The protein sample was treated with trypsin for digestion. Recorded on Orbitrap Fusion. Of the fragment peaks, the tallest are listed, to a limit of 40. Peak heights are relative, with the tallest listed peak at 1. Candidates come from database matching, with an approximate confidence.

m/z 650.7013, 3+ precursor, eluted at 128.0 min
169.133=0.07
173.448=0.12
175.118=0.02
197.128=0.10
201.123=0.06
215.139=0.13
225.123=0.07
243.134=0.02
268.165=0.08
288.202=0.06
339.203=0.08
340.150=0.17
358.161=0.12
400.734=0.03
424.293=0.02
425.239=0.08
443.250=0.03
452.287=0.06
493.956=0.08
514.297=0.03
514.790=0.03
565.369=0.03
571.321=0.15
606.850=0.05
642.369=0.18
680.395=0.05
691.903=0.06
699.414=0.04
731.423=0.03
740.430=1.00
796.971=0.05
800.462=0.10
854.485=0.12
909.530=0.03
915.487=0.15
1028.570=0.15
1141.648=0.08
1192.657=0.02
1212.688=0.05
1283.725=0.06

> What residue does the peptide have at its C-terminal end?
Arginine, written R.

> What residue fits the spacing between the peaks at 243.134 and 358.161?
gap=115.027; residue=aspartate (D); residue mass=115.027

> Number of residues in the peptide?
A total of 18 residues.

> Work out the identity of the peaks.
175.118,y1 +R
288.202,y2 +I
514.297,y4 +PE
571.321,y5 +G
699.414,y6 +K
800.462,y7 +T
400.734,y7++
915.487,y8 +D
1028.570,y9 +L
514.790,y9++
1141.648,y10 +L
1212.688,y11 +A
606.850,y11++
1283.725,y12 +A
642.369,y12++
691.903,y13++ +V
740.430,y14++ +P
796.971,y15++ +I
854.485,y16++ +D
243.134,b2 +EL
358.161,b3 +D
731.423,y14-H2O++
225.123,b2-H2O
340.150,b3-H2O
215.139,a2
169.133,internal PV-CO
197.128,internal PV
268.165,internal PVA
339.203,internal PVAA
425.239,internal DIPV
443.250,internal LLDT
452.287,internal PVAAL
565.369,internal PVAALL

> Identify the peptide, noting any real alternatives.
ELDIPVAALLDTKGPEIR
Confidence: very strong

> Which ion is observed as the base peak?
At m/z 740.430 the ion is y14++, which denotes the last 14 residues (PVAALLDTKGPEIR), charge 2+.